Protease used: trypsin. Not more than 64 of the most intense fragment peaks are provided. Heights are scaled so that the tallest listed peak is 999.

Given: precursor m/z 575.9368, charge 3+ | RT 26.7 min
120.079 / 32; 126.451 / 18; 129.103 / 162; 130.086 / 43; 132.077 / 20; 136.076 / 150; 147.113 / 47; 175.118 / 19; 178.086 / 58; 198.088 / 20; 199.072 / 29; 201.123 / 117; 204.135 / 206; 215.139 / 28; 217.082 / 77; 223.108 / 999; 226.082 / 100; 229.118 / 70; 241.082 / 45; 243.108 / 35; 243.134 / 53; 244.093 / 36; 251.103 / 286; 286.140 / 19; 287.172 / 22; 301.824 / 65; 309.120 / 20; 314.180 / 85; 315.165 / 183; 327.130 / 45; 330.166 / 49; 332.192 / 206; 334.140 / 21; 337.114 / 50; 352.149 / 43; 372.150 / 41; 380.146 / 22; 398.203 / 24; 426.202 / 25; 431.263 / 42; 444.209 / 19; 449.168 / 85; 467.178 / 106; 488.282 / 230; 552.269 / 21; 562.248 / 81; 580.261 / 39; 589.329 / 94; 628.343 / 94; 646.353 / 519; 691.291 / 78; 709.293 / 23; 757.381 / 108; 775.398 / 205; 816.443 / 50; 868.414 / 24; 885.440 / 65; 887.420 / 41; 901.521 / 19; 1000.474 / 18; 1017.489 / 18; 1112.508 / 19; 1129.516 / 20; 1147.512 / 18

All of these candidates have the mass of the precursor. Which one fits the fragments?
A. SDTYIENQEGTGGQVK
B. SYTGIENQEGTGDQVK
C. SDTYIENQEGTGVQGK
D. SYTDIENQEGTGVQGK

The answer is SYTDIENQEGTGVQGK, option D. Looking at matched b and y ions, we get 10 for A, 3 for B, 12 for C and 14 for D.

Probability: 99%
Assigned peaks: y1-H2O (129.103), y1-NH3 (130.086), Imm-Y (136.076), y1 (147.113), TD-H2O internal (199.072), DI-CO internal (201.123), y2 (204.135), IE-CO internal (215.139), TD internal (217.082), a2 (223.108), EN-H2O internal (226.082), DI internal (229.118), NQ internal (243.108), IE internal (243.134), EN internal (244.093), b2 (251.103), y3-H2O (314.180), y3-NH3 (315.165), TDI internal (330.166), y3 (332.192), b3-H2O (334.140), b3 (352.149), ENQ internal (372.150), YTD internal (380.146), y4 (431.263), b4-H2O (449.168), b4 (467.178), y5 (488.282), a5 (552.269), b5-H2O (562.248), b5 (580.261), y6 (589.329), y7-H2O (628.343), y7 (646.353), b6-H2O (691.291), b6 (709.293), y8-H2O (757.381), y8 (775.398), y9-H2O (885.440), y10-NH3 (1000.474), y10 (1017.489), y11-NH3 (1129.516)